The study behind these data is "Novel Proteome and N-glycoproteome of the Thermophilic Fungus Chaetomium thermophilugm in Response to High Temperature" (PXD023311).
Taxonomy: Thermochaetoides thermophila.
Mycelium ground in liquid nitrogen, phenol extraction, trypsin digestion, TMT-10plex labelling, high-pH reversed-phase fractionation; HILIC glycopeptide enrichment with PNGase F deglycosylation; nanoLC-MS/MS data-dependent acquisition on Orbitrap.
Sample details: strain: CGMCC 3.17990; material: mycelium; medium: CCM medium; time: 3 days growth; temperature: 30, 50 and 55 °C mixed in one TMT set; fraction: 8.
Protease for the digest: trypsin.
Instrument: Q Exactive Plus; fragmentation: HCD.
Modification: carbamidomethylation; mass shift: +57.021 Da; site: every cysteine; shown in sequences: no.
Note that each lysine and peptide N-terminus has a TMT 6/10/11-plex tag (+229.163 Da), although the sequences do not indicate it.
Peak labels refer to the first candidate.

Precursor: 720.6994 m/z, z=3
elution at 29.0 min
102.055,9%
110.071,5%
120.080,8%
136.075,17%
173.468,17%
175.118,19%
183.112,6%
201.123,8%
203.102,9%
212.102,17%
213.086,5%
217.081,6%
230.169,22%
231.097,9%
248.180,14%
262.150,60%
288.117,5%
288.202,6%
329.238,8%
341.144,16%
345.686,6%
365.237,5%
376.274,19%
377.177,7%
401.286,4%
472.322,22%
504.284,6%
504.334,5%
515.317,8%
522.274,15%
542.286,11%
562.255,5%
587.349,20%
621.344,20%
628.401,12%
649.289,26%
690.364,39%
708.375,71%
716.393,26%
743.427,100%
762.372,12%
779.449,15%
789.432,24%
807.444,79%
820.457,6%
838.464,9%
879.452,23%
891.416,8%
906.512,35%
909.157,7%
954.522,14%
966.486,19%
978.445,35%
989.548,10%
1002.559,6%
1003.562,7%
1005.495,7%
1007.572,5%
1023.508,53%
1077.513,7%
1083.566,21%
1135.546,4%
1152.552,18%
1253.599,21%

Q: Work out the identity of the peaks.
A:
- y1, 175.118
- y2, 262.150
- y3, 377.177
- y5, 562.255
- y6, 649.289
- y7, 762.372
- y8, 891.416
- y9, 978.445
- y10, 1077.513
- b1, 329.238
- b2, 515.317
- b3, 628.401
- b4, 743.427
- b6, 954.522
- b7, 1083.566
- internal PNE, 341.144
- Imm-E, 102.055
- whole tag, 230.169

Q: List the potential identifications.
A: VWLDPNEVSEISNAN[+0.9840]SR
Certainty: 98%
Other possibilities: none close

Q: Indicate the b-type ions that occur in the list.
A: b1, b2, b3, b4, b6 and b7.

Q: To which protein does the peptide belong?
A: Ribosomal protein L19 (CTHT_0047080, G0S9T3, Chaetomium thermophilum), residues 2728 to 2744.

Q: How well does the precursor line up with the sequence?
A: The error is +3.1 ppm relative to the theoretical m/z of 720.6972.